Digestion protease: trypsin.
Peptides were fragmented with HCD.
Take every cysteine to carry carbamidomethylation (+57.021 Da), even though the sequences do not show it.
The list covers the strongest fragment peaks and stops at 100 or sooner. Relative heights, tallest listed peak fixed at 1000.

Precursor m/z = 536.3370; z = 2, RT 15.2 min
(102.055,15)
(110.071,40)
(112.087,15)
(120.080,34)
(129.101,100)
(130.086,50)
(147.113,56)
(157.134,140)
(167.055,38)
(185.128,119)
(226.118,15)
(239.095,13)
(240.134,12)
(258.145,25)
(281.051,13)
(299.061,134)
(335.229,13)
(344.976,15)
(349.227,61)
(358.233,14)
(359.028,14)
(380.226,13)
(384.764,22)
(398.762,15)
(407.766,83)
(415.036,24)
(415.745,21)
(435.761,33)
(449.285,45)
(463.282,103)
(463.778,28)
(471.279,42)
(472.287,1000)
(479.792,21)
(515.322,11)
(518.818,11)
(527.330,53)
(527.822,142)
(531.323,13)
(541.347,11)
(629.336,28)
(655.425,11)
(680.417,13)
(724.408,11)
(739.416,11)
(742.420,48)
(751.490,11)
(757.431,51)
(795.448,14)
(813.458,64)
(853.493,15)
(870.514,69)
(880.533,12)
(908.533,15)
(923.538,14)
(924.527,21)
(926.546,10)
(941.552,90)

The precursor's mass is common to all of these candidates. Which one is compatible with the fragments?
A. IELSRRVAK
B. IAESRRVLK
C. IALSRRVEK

Answer: C
Matched ions (b and y): 3 for A, 4 for B and 8 for C.

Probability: 0.99
Fragment assignments: 147.113 y1 | 531.323 y4 | 479.792 y8(2+) | 185.128 b2 | 541.347 b5 | 349.227 b6(2+) | 398.762 b7(2+) | 463.282 b8(2+) | 129.101 y1-18 | 130.086 y1-17 | 258.145 y2-18 | 757.431 y6-17 | 870.514 y7-17 | 435.761 y7-17(2+) | 941.552 y8-17 | 471.279 y8-17(2+) | 680.417 b6-17 | 908.533 b8-17 | 157.134 a2 | 527.330 prec-18(2+) | 527.822 prec-17(2+) | 102.055 E immonium | 112.087 R-17 immonium